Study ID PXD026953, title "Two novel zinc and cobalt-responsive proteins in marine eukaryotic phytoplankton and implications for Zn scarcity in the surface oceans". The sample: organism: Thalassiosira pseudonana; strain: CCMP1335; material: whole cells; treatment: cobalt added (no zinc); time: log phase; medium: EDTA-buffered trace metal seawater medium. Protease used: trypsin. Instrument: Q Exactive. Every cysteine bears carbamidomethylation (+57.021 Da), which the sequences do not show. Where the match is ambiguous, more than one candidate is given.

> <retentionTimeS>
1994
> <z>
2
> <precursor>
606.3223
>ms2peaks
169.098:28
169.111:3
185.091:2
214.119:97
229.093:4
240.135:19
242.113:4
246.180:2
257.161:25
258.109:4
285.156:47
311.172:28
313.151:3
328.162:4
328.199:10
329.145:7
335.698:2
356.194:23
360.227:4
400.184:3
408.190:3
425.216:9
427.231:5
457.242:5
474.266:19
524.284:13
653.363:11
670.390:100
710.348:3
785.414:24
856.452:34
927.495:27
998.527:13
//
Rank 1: AAAAAADPVNNVK
Reliability: firm, 99%
Mods: none | Calculated mass: 1210.6306 Da | Precursor error: -0.5 ppm | Share of listed intensity explained: 88% | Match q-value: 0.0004 | From protein: Uncharacterized protein (THAPSDRAFT_21710, B8BXJ7) | Protein positions: 96-108 | Neutral mass: 1210.630 Da
Matched peaks:
ion	m/z
y2	246.180
y3	360.227
y4	474.266
y6	670.390
y6^2	335.698
y7	785.414
y8	856.452
y9	927.495
y10	998.527
b3	214.119
b4	285.156
b5	356.194
b6	427.231
y4-NH3	457.242
y6-NH3	653.363
a4	257.161
a5	328.199
NN internal	229.093
AAD internal	258.109
PVN internal	311.172
VNN internal	328.162
AAAD internal	329.145
PVNN internal	425.216
PVNNV internal	524.284